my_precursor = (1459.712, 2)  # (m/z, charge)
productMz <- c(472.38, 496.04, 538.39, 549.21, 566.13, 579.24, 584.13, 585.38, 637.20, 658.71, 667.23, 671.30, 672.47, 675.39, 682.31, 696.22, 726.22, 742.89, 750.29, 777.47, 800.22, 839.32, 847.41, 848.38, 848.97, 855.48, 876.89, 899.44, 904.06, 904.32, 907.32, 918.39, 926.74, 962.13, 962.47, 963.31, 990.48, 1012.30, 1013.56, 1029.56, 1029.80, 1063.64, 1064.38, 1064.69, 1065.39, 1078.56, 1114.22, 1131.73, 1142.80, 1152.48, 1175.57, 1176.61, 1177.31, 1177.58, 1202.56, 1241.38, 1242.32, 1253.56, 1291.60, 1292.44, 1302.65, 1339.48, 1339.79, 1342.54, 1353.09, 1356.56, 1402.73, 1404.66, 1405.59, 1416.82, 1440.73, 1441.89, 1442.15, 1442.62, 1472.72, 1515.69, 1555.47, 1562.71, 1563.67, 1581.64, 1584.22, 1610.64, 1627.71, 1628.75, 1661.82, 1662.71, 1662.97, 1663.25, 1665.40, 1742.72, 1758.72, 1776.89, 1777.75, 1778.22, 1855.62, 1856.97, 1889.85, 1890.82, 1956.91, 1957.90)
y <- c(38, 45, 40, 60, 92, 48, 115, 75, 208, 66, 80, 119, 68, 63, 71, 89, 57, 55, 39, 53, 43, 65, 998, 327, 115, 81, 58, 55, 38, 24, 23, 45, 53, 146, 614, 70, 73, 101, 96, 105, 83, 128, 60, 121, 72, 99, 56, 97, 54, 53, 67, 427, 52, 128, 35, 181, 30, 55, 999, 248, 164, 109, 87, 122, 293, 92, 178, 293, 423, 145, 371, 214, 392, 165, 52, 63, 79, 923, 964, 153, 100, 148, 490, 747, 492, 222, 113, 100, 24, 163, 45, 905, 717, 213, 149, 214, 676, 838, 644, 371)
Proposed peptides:
  DVTTDNGNVILDVTGLDLTDPLAMEMR - confident
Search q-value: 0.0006
Protein match: Ribose-5-phosphate isomerase A (rpiA, A0A1E7YMQ5)
Position in protein: 159-185
Species: Acidithiobacillus caldus
Precursor neutral mass: 2917.409 Da
Order not fixed by the main ion series: D1-I10, T14-G15, M24-R27
Matched peaks: y4-NH3 = 549.21; y4 = 566.13; y5 = 637.20; a7 = 675.39; y6 = 750.29; b8-NH3 = 800.22; y7 = 847.41; y7 iso1 = 848.38; b9-NH3 = 899.44; y8 = 962.47; y8 iso1 = 963.31; b10-NH3 = 1012.30; b10 = 1029.56; y9 = 1063.64; y10 = 1176.61; y11 = 1291.60; y11 iso1 = 1292.44; b13 = 1356.56; y12 = 1404.66; y14 = 1562.71; y14 iso1 = 1563.67; b16 = 1627.71; y15 = 1661.82; y15 iso1 = 1662.71; b17 = 1742.72; y16 = 1776.89; y16 iso1 = 1777.75; y17 = 1889.85; y17 iso1 = 1890.82; b19 = 1956.91; b19 iso1 = 1957.90

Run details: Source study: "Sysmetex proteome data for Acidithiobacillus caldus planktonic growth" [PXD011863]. Species: Acidithiobacillus caldus. Sample conditions: material: planktonic cells. Protease: trypsin. These spectra were measured on LTQ Orbitrap Elite. Fragment tolerance: 0.5 m/z.